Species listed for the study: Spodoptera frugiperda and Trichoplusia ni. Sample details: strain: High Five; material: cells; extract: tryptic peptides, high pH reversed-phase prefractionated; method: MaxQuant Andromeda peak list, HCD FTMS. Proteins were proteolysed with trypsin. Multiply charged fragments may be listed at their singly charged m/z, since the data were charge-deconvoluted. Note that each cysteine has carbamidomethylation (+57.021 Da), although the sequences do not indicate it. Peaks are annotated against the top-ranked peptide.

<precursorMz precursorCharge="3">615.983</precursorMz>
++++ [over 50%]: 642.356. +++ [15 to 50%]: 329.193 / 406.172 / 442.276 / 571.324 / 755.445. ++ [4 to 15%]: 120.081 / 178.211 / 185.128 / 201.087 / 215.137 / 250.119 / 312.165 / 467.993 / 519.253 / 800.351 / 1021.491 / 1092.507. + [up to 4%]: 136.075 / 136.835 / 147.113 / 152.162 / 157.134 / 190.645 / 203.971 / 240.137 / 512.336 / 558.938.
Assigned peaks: 642.356: y6+ | 755.445: y7+ | 571.324: y5+ | 329.193: y3+ | 442.276: y4+ | 406.172: b3+ | 519.253: b4+ | 250.119: a2+ | 185.128: int. AL | 201.087: int. AE | 312.165: y3-NH3+ | 157.134: int. AL-CO | 136.075: immonium Y
Candidate: NYQILSEDGALAEIGPR, probable, 90%
Molecular formula: C80H128N22O28 | Backbone bonds with an ion: 7 of 16 | Neutral mass: 1844.927 Da | Residues the ladder does not order: N1-Q3, L5-A10, G15-R17